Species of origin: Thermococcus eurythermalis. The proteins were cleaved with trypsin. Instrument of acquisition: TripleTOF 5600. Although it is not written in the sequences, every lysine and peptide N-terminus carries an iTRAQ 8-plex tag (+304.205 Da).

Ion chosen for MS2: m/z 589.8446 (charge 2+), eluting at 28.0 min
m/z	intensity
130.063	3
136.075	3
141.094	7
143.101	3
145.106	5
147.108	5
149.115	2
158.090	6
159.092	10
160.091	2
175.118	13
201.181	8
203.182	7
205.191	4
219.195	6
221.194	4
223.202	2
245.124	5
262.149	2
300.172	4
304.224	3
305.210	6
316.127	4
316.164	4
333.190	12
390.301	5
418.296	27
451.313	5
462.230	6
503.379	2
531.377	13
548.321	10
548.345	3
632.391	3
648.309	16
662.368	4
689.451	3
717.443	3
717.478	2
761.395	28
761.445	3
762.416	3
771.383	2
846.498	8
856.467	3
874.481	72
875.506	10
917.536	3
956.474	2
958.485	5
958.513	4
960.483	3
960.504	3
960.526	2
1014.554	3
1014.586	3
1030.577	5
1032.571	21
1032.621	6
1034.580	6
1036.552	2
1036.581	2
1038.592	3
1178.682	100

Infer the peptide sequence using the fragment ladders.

With a charge of 2+, the precursor at m/z 589.8446 amounts to 1177.675 Da as a neutral molecule.

y series read C-terminus first; origin at water plus a proton (19.018):
y1 175.118: +156.100 = R
y2 262.149: +87.031 = S
y3 333.190: +71.041 = A
y4 462.230: +129.040 = E
y5 648.309: +186.079 = W
y6 761.395: +113.086 = L/I
Final y -> MH+: 417.29 = L/I with the terminal +304.21

b series, N-terminal end first, starting from the mass of a proton (1.007):
b1 418.296: +417.289 = L/I with the terminal +304.21
b2 531.377: +113.081 = L/I
b4 846.498: +315.121 = a gap that could be E + W
b5 917.536: +71.038 = A
From the last b ion up to MH+ less water: 243.14 = a gap that could be R + S

The peptide in the match is LLWEASR, at 1177.676 Da by calculation. The ladders do not distinguish L from I.

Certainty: very strong
Fragment ions:
158.090  y1-NH3
159.092  immonium W
175.118  y1
245.124  y2-NH3
262.149  y2
305.210  whole tag
316.164  y3-NH3
333.190  y3
390.301  a1
418.296  b1
462.230  y4
503.379  a2
531.377  b2
648.309  y5
761.395  y6
846.498  b4
917.536  b5
1178.682  precursor